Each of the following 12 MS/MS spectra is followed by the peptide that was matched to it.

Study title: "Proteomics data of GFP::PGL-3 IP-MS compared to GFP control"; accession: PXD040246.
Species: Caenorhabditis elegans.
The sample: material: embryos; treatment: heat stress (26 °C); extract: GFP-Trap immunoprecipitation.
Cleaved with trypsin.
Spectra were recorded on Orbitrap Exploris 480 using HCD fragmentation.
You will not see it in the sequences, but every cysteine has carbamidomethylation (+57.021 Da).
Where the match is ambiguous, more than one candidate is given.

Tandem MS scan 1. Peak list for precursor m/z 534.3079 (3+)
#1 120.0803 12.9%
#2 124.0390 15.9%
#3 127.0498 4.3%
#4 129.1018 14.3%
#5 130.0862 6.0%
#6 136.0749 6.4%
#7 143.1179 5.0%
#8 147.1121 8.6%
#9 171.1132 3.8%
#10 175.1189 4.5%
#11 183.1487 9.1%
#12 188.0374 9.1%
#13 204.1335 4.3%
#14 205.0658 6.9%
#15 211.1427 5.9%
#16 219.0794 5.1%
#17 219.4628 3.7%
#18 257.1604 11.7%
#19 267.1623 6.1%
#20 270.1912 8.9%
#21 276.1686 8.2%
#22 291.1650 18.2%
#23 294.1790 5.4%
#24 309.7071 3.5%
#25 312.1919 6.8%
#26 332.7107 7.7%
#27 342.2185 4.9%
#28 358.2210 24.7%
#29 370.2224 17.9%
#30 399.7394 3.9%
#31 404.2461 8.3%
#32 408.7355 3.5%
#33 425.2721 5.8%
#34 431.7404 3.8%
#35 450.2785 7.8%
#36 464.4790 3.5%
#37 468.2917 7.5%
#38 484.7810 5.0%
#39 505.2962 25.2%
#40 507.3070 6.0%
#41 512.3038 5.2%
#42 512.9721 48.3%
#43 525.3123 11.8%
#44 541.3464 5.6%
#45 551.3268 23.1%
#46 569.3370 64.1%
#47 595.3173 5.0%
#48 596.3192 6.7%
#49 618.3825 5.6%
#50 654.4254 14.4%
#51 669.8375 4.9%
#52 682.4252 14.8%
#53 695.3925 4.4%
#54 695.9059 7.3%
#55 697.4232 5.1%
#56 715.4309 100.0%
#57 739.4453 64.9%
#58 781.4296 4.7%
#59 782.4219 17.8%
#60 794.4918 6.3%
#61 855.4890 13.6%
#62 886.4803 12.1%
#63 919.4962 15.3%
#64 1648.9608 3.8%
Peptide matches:
#1 RIPTTIGM[+15.9949]PLTISGK - 99%
Formula: C70H125N19O21S | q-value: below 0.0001 | Order taken from the database: R1-I2, P3-T4
Peak assignments:
715.4309: y7
739.4453: b7
569.3370: b5
512.9721: prec-CH4SO³⁺
505.2962: y5
358.2210: y7²⁺
551.3268: b5-H2O
291.1650: y3
370.2224: b7²⁺
919.4962: y9
682.4252: b6
654.4254: a6
129.1018: y1-H2O
855.4890: y9-CH4SO
886.4803: b8
183.1487: int. IP-CO
270.1912: b2
147.1121: y1
404.2461: y4
276.1686: b5-H2O²⁺
450.2785: b4-H2O
332.7107: b6-H2O²⁺
468.2917: b4
312.1919: int. IPT
130.0862: y1-NH3
211.1427: int. IP
425.2721: int. PLTI
541.3464: a5
618.3825: y6
294.1790: int. IPT-H2O
512.3038: int. PLTIS
697.4232: y7-H2O
143.1179: int. IG-CO
175.1189: b3-H2O²⁺
204.1335: y2
399.7394: y8-CH4SO²⁺
171.1132: int. IG
431.7404: y8²⁺

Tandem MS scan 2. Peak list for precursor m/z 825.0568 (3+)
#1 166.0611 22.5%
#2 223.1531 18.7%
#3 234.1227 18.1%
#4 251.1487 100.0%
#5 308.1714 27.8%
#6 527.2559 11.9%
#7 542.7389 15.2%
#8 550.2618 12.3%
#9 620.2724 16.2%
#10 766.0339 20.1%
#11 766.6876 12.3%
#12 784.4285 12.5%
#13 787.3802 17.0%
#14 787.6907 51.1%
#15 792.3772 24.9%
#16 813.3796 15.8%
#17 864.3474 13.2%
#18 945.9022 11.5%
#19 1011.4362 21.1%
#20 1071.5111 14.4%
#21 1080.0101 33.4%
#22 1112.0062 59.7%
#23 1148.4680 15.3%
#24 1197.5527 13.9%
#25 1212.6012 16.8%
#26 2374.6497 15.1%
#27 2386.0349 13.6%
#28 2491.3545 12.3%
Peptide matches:
#1 LHGYIDQTNGILHFEDSNPM[+15.9949]R - 90%
Formula: C107H161N31O35S | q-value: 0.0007 | Order taken from the database: L1-H2, Y4-G10, E15-D16, S17-R21
Peak assignments:
251.1487: b2
1112.0062: y19²⁺
1080.0101: y19-CH4SO²⁺
308.1714: b3
1011.4362: y8
223.1531: a2
1212.6012: b11
620.2724: y5
1148.4680: y9
1197.5527: y10-CH4SO
864.3474: y7
550.2618: b10²⁺
527.2559: int. LHFE

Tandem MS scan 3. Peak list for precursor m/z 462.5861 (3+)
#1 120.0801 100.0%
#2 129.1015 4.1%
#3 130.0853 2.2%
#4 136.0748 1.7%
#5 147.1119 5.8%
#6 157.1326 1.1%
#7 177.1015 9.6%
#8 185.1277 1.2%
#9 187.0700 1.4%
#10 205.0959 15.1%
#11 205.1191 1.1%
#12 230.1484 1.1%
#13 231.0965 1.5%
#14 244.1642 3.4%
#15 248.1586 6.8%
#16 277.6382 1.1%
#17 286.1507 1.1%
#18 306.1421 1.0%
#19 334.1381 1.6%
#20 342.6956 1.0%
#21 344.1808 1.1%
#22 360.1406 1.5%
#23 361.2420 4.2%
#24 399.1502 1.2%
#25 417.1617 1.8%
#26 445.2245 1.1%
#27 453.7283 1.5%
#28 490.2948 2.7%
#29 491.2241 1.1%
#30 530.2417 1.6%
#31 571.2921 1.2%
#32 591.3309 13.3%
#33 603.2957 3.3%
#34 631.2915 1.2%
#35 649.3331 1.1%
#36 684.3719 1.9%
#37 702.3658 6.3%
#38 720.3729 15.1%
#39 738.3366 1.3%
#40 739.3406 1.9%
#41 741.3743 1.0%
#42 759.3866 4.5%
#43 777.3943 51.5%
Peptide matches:
#1 KAHFSIVEETPK - 90%
Formula: C63H100N16O19 | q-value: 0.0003 | Order taken from the database: K1-S5, E8-T10
Peak assignments:
120.0801: F immonium
702.3658: y6
147.1119: y1
129.1015: y1-H2O
244.1642: y2
603.2957: y5
130.0853: y1-NH3
684.3719: b6
231.0965: int. ET
360.1406: int. EET
571.2921: b5
277.6382: b5-NH3²⁺
286.1507: b5²⁺
342.6956: b6²⁺

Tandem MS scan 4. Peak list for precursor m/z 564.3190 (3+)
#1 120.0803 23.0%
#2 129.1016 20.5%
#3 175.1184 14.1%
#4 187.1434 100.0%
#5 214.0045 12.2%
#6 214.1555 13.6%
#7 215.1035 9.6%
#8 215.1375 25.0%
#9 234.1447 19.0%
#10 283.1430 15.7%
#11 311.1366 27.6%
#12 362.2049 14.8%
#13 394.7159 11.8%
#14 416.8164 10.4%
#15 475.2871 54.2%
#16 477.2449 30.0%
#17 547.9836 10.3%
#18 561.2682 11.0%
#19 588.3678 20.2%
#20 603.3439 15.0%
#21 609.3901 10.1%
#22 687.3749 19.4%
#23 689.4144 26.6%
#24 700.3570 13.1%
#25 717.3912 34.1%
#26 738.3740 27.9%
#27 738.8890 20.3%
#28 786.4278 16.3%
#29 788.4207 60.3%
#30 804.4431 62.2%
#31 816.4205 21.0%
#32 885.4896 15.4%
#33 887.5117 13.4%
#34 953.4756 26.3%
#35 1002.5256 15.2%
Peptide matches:
#1 KVLFDNAVDTILQSK - 99%
Formula: C76H127N19O24 | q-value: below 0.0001 | Order taken from the database: K1-D5, S14-K15
Peak assignments:
187.1434: int. TI-CO
804.4431: y7
788.4207: b7
475.2871: y4
717.3912: b6
689.4144: y6
215.1375: int. TI
120.0803: F immonium
129.1016: y1-H2O
588.3678: y5
234.1447: y2
786.4278: y7-H2O
885.4896: y8-H2O
1002.5256: b9
603.3439: b5
362.2049: y3
887.5117: b8
700.3570: b6-NH3
394.7159: b7²⁺
215.1035: int. VD

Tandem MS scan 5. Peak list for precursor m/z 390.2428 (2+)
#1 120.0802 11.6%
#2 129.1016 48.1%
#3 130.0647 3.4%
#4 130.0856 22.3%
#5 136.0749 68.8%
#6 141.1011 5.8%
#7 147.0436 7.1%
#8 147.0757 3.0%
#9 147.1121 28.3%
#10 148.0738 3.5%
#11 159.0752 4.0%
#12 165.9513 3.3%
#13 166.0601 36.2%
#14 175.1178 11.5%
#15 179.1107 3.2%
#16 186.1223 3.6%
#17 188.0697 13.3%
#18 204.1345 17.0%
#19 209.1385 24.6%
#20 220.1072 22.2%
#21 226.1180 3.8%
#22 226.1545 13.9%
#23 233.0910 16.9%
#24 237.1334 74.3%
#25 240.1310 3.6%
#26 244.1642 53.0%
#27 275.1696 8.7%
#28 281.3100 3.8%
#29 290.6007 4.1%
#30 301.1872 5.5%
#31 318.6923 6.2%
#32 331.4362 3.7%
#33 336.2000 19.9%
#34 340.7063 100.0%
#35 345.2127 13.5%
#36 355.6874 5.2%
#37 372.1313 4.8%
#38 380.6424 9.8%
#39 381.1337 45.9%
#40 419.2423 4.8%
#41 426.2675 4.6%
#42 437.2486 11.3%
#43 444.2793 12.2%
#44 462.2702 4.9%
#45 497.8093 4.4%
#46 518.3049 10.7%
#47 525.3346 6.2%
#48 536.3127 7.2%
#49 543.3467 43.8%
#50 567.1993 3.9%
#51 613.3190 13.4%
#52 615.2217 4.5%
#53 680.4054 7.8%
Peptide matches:
#1 VHVVTPK - 99%
Formula: C36H62N10O9 | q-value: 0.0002 | Order taken from the database: none
Peak assignments:
340.7063: y6²⁺
237.1334: b2
244.1642: y2
129.1016: y1-H2O
543.3467: y5
147.1121: y1
209.1385: a2
130.0856: y1-NH3
336.2000: b3
226.1545: y2-H2O
345.2127: y3
444.2793: y4
437.2486: int. HVVT
518.3049: b5-H2O
680.4054: y6
536.3127: b5
525.3346: y5-H2O
426.2675: y4-H2O

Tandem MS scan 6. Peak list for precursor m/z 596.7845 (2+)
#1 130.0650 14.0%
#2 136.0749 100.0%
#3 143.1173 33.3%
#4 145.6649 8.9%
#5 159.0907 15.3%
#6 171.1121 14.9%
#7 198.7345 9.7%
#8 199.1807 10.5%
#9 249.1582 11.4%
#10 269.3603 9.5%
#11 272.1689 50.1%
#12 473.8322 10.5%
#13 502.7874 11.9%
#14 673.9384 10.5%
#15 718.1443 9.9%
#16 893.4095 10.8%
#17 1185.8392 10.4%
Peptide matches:
#1 GLEPFDFDPR - 90%
Formula: C55H77N13O17 | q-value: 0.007 | Order taken from the database: G1-L2, P4-D8, P9-R10
Peak assignments:
272.1689: y2
143.1173: a2
171.1121: b2
893.4095: y7

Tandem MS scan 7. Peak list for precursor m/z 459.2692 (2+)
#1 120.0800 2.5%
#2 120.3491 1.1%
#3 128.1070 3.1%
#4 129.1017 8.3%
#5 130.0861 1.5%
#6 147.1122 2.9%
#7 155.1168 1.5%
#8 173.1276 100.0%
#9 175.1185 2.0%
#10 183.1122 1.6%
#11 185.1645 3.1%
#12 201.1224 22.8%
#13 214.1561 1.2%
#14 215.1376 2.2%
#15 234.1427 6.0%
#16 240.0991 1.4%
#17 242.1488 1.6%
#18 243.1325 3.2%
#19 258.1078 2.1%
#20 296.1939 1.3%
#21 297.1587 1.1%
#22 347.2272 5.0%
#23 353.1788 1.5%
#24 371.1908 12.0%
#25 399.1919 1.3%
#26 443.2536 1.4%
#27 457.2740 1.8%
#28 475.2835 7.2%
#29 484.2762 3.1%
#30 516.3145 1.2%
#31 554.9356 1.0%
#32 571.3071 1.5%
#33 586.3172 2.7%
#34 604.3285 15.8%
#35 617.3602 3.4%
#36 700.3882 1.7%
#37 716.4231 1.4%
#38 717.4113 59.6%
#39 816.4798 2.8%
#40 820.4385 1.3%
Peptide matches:
#1 TVIEQLSK - 99%
Formula: C40H72N10O14 | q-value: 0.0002 | Order taken from the database: none
Peak assignments:
173.1276: a2
717.4113: y6
201.1224: b2
604.3285: y5
371.1908: int. IEQ
129.1017: y1-H2O
475.2835: y4
234.1427: y2
347.2272: y3
243.1325: int. IE
484.2762: int. IEQL
147.1122: y1
816.4798: y7
586.3172: y5-H2O
215.1376: int. IE-CO
258.1078: int. EQ
457.2740: y4-H2O
700.3882: y6-NH3
242.1488: int. QL
183.1122: b2-H2O
571.3071: b5
130.0861: y1-NH3
353.1788: int. IEQ-H2O
240.0991: int. EQ-H2O
296.1939: b3-H2O
214.1561: int. QL-CO

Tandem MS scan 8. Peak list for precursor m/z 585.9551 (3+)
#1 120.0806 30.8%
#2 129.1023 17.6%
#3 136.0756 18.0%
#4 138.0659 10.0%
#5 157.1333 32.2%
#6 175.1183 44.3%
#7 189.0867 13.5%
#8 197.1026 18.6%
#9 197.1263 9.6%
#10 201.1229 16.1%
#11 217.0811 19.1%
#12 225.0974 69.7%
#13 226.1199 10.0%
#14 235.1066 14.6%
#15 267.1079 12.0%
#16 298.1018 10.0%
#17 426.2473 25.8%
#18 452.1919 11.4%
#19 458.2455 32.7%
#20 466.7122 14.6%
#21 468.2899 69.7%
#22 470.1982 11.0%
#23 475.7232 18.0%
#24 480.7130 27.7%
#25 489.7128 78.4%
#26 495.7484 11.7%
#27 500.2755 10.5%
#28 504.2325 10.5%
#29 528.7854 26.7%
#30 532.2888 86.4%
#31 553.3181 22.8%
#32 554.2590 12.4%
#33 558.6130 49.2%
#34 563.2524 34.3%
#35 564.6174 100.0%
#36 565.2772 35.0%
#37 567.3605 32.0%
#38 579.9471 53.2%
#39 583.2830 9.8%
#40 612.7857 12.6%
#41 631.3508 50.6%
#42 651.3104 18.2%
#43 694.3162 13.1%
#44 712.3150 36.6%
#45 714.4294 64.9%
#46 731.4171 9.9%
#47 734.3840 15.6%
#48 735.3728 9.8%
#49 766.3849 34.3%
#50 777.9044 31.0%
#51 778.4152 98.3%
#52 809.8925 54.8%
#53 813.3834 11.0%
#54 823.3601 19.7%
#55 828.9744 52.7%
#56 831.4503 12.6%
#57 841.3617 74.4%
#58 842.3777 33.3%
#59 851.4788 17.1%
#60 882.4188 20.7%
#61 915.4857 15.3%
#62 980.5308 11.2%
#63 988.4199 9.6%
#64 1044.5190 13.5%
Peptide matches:
#1 HSSASLEEHFVPM[+15.9949]LR - 99%
Formula: C76H118N22O24S | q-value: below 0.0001 | Order taken from the database: S3-S5, P12-L14
Peak assignments:
564.6174: prec-CH4SO³⁺
778.4152: y6
532.2888: y4
489.7128: b9²⁺
841.3617: b8
225.0974: b2
468.2899: y4-CH4SO
714.4294: y6-CH4SO
809.8925: y14²⁺
579.9471: prec-H2O³⁺
631.3508: y5
175.1183: y1
712.3150: b7
565.2772: b6-H2O
563.2524: b10²⁺
766.3849: y13²⁺
458.2455: y7²⁺
567.3605: y5-CH4SO
120.0806: F immonium
480.7130: b9-H2O²⁺
426.2473: y7-CH4SO²⁺
823.3601: b8-H2O
197.1026: a2
201.1229: int. SL
734.3840: y13-CH4SO²⁺
915.4857: y7
1044.5190: y8
694.3162: b7-H2O
612.7857: b11²⁺
267.1079: int. EH
452.1919: b5-H2O
980.5308: y8-CH4SO
470.1982: b5
583.2830: b6
197.1263: int. VP

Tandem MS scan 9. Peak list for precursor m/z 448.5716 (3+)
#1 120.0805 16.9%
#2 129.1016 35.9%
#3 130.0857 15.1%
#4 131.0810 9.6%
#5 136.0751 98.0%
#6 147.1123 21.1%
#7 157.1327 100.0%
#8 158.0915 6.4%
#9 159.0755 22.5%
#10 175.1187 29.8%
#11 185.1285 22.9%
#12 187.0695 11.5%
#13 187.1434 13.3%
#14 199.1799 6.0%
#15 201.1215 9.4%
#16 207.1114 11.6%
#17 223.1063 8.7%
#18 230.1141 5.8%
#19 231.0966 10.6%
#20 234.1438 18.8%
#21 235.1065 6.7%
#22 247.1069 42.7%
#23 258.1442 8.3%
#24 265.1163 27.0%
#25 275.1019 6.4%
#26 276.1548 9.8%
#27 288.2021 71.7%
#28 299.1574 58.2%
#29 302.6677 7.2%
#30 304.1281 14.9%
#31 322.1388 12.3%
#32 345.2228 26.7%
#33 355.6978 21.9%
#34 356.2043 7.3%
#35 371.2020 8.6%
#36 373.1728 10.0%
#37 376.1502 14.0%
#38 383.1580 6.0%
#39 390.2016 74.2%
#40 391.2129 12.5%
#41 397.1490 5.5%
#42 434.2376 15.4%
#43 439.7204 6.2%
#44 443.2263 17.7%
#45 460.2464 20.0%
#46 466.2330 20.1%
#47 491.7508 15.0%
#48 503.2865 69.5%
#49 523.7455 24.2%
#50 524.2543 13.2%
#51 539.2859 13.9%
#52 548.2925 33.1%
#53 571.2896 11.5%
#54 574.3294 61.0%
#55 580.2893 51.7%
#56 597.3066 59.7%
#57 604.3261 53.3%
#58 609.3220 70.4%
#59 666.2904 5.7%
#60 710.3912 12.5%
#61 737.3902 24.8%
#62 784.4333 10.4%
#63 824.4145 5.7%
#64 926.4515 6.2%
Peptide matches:
#1 AILDM[+15.9949]GDKIHSK - 99%
Formula: C57H98N16O19S | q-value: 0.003 | Order taken from the database: A1-I2, G6-I9
Peak assignments:
157.1327: a2
580.2893: y10²⁺
129.1016: y1-H2O
548.2925: y10-CH4SO²⁺
523.7455: y9²⁺
185.1285: b2
355.6978: y6-NH3²⁺
147.1123: y1
466.2330: y8²⁺
234.1438: y2
434.2376: y8-CH4SO²⁺
130.0857: y1-NH3
491.7508: y9-CH4SO²⁺
376.1502: int. LDM[+15.9949]
710.3912: y6-NH3
571.2896: y10-H2O²⁺
784.4333: y7
371.2020: y3

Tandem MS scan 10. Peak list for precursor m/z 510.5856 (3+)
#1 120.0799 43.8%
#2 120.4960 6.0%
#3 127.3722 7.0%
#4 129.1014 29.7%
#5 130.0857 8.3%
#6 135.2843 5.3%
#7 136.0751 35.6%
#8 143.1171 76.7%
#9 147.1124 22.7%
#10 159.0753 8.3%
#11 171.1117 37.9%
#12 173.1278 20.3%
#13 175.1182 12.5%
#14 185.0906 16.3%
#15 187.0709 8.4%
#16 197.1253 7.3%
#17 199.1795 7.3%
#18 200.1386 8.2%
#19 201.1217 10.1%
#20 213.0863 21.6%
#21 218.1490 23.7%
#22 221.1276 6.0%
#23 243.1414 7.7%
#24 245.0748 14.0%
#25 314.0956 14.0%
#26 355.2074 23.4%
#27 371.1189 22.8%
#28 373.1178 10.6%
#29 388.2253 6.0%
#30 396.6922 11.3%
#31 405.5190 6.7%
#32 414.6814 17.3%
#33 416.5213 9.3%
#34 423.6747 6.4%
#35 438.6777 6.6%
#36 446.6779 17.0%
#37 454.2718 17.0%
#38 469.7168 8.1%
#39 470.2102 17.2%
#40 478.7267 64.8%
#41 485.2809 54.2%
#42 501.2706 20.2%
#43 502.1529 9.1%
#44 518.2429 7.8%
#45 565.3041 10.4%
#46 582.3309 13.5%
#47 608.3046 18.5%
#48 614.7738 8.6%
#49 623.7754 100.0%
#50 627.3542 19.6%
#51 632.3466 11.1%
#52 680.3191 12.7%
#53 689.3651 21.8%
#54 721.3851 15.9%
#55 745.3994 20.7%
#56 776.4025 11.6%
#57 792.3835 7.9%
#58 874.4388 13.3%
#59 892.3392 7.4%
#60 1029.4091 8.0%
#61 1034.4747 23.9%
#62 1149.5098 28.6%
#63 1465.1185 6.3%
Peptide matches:
#1 GLLPDCEYQVHAK - 99%
Formula: C67H104N18O21S | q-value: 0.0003 | Order taken from the database: G1-L2
Peak assignments:
623.7754: y10²⁺
143.1171: a2
171.1117: b2
136.0751: Y immonium
129.1014: y1-H2O
1149.5098: y9
1034.4747: y8
218.1490: y2
355.2074: y3
147.1124: y1
213.0863: int. PD
745.3994: y6
454.2718: y4
185.0906: int. PD-CO
582.3309: y5
874.4388: y7
680.3191: y11²⁺
373.1178: int. PDC
565.3041: y5-NH3
201.1217: y2-NH3
614.7738: y10-H2O²⁺
130.0857: y1-NH3
200.1386: y2-H2O

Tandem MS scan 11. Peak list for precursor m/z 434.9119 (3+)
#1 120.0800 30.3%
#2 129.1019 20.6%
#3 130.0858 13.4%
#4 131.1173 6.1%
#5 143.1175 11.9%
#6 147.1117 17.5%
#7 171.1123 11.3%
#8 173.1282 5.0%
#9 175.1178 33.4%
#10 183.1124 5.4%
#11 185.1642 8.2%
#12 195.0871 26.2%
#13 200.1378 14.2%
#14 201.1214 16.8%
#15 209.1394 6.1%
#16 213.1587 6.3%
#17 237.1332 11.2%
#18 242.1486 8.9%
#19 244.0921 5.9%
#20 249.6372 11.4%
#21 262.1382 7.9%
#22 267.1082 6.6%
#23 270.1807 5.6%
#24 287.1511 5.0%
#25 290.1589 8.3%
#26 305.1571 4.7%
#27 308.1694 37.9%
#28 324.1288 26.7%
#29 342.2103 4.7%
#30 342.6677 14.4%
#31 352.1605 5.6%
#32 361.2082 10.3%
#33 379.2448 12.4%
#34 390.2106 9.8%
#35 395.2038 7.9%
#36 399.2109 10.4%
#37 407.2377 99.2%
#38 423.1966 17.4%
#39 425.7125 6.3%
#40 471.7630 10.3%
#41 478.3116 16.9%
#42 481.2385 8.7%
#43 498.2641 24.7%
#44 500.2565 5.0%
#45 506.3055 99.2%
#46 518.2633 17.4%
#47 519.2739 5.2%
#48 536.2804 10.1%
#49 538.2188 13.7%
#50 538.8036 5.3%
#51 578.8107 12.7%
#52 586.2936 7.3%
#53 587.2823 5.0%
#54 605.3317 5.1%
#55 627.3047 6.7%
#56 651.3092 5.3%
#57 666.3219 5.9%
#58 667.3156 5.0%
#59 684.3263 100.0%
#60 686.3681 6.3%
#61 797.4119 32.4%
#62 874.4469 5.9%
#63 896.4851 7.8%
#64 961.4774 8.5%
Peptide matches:
#1 HGIVVIGEHVDK - 99%
Formula: C58H95N17O17 | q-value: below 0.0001 | Order taken from the database: H1-G2
Peak assignments:
684.3263: y6
407.2377: b4
506.3055: b5
308.1694: b3
797.4119: y7
324.1288: int. GEH
195.0871: b2
498.2641: y4
129.1019: y1-H2O
147.1117: y1
423.1966: int. GEHV
478.3116: a5
342.6677: y6²⁺
130.0858: y1-NH3
578.8107: b11²⁺
379.2448: a4
143.1175: int. GI-CO
249.6372: y4²⁺
171.1123: int. GI
237.1332: int. HV
399.2109: y7²⁺
361.2082: y3
471.7630: b9²⁺
390.2106: y7-H2O²⁺
481.2385: y4-NH3
290.1589: b3-H2O
185.1642: int. IV-CO
262.1382: y2
896.4851: y8
627.3047: y5
267.1082: int. EH
213.1587: int. IV
209.1394: int. HV-CO
666.3219: y6-H2O
270.1807: int. GIV
352.1605: int. HVD
305.1571: y5-H2O²⁺

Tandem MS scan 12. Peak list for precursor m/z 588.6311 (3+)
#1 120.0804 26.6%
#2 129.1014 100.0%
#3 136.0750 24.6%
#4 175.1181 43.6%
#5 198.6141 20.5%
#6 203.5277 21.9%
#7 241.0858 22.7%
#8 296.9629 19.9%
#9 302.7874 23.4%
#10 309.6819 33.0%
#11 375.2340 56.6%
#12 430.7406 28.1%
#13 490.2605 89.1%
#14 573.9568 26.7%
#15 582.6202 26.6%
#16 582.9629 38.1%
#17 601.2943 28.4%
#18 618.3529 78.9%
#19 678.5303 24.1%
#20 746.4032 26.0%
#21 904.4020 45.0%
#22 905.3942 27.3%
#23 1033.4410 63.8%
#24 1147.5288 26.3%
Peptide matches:
#1 TDRIDSTDELKDSIR - 99%
Formula: C71H122N22O30 | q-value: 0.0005 | Order taken from the database: T1-D5, S6-D8, S13-I14
Peak assignments:
490.2605: y4
618.3529: y5
1033.4410: b9
375.2340: y3
904.4020: b8
175.1181: y1
309.6819: y5²⁺
601.2943: b5
430.7406: y7²⁺
582.6202: prec-H2O³⁺